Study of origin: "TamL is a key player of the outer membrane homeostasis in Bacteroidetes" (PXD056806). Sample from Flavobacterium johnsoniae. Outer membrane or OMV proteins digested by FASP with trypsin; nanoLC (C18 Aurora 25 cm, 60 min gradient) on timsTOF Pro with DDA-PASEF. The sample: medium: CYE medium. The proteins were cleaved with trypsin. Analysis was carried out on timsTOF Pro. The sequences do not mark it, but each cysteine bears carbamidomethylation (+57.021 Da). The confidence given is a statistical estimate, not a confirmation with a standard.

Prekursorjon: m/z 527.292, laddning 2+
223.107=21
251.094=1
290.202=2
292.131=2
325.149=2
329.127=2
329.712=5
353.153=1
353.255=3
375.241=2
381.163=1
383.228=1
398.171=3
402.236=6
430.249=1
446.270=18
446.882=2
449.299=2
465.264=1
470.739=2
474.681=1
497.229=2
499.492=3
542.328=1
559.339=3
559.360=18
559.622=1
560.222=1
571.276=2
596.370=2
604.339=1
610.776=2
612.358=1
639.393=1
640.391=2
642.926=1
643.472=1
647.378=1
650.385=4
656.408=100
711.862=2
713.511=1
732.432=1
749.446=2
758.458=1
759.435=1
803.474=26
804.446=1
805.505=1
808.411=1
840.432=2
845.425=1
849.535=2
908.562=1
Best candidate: SYFPIAVTR, almost certain
Monoisotopic mass: 1052.5655 Da
Intensity explained: 72%
Residues the ladder does not order: S1-Y2, V7-R9
Peak labels:
| m/z | ion |
|---|---|
| 656.408 | y6 |
| 803.474 | y7 |
| 223.107 | a2 |
| 559.360 | y5 |
| 446.270 | y4 |
| 402.236 | y7++ |
| 398.171 | b3 |
| 375.241 | y3 |
| 542.328 | y5-NH3 |